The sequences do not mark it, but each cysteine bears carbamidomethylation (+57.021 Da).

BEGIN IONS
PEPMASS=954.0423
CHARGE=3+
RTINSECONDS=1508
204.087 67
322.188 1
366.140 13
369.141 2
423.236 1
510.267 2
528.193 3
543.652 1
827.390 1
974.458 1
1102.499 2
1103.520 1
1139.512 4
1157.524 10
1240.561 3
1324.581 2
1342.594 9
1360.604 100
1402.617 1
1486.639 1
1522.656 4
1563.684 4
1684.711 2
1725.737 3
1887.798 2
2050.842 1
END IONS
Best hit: EEQYN(+1686.59)STFR
Estimated confidence: highly likely
Other candidates: none in contention
Mods: an N-glycan of composition HexNAc2Hex7Fuc1 on N5; Elemental formula: C114H178N16O68; Calculated monoisotopic mass: 2859.0962 Da; Share of listed intensity explained: 40%; Bonds covered: 3 of 8; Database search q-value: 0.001; Protein: Immunoglobulin heavy constant gamma 3 (IGHG3, P01860); Precursor neutral mass: 2859.105 Da; Stretches of unproven order: E1-N5, F8-R9
What each peak is:
  322.188 y2
  423.236 y3
  510.267 y4
  369.141 b3-H2O
  204.087 oxonium HexNAc
  366.140 oxonium HexHexNAc
  528.193 oxonium Hex2HexNAc
  1522.656 Y1+Fuc
  1725.737 Y2+Fuc

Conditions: The sample was sourced from Homo sapiens. Sample conditions: strain: U2OS expressing HA-RelA; material: HA-RelA immunoprecipitate from cell lysate; genotype: stable HA-RelA expression; extract: TiO2 phosphopeptide enrichment; medium: DMEM with 10% fetal bovine serum. Digested with trypsin. The measurements used Q Exactive HF as the mass spectrometer and CID for fragmentation.